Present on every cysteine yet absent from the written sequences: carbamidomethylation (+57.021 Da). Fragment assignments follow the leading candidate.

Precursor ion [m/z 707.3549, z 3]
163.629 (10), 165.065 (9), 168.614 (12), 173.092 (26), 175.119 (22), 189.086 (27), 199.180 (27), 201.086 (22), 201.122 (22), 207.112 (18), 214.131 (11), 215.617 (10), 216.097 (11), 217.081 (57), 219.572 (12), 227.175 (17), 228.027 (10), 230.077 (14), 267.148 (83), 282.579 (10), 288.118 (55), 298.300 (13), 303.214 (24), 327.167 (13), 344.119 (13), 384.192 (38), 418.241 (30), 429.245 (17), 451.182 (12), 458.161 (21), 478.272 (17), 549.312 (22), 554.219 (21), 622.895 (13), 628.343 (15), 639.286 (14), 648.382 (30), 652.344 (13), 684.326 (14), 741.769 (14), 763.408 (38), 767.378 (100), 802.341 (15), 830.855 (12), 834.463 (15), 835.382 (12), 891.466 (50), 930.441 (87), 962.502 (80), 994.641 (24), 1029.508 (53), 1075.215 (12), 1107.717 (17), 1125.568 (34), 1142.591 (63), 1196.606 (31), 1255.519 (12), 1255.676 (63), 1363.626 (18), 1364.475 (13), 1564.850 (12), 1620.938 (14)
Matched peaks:
- y2 +RK, 303.214
- y3 +D, 418.241
- y6 +PHD, 767.378
- y6^2, 384.192
- y7 +Y, 930.441
- y8 +V, 1029.508
- y9 +L, 1142.591
- y10 +I, 1255.676
- y10^2, 628.343
- y9-17, 1125.568
- a2, 267.148
- NDN internal, 344.119
- NDNN internal, 458.161
Sequence: FFNDNNIILVYPHDDRK
Certainty: 0.90
Next best: n/a
Calculated mass: 2119.0487 Da; Mass error: -2.7 ppm; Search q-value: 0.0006
Probable co-eluting peptide: SEAYAQDVAGVFR (2+, m/z 706.84): y1 175.119, b2 217.081, b3 288.118, b4 451.182, y5 549.312, y6 648.382, y7 763.408, y8 891.466, y9 962.502, y11 1196.606

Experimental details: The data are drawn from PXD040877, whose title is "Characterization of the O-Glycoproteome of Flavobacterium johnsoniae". The sample was taken from Flavobacterium johnsoniae UW101. Experimental condition: strain: UW101; extract: SDS-PAGE gel bands, trypsin digest. Digestion: trypsin. What were the spectra measured on? Orbitrap Fusion Lumos.